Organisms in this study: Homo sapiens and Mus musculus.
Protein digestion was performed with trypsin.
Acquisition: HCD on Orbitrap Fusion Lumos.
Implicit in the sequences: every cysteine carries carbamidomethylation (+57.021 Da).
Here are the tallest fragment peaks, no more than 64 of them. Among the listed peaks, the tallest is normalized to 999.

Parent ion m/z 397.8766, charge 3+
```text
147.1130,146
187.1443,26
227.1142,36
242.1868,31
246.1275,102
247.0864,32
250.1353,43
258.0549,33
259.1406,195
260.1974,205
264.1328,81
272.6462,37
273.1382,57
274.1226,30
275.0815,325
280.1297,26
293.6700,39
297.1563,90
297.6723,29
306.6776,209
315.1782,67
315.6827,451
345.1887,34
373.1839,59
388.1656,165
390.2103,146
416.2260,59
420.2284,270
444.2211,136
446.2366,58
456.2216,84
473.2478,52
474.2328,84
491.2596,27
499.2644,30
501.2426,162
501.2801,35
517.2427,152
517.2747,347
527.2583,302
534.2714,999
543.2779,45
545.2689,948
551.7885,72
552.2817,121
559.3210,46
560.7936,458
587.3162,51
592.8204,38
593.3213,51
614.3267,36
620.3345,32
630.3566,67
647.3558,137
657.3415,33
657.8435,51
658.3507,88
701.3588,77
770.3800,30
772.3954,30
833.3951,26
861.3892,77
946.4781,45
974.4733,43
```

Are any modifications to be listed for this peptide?
No, none.

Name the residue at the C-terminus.
K (lysine).

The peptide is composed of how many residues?
10 residues long.

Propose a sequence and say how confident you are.
ASRETINCLK
Certainty: almost certain

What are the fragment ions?
- 147.11: y1
- 242.19: y2-18
- 246.13: int CL-28
- 247.09: int NC-28
- 260.20: y2
- 264.13: b5-18^2
- 273.14: b5^2
- 274.12: int CL
- 275.08: int NC
- 315.18: b3
- 345.19: y8^3
- 373.18: int SRE
- 388.17: int INC
- 416.23: a4
- 420.23: y3
- 444.22: b4
- 474.23: int SRET
- 517.24: y4-17
- 517.27: y8^2
- 527.26: b5-18
- 534.27: y4
- 545.27: b5
- 551.79: y9-18^2
- 552.28: y9-17^2
- 560.79: y9^2
- 630.36: a6
- 647.36: y5
- 658.35: b6
- 772.40: b7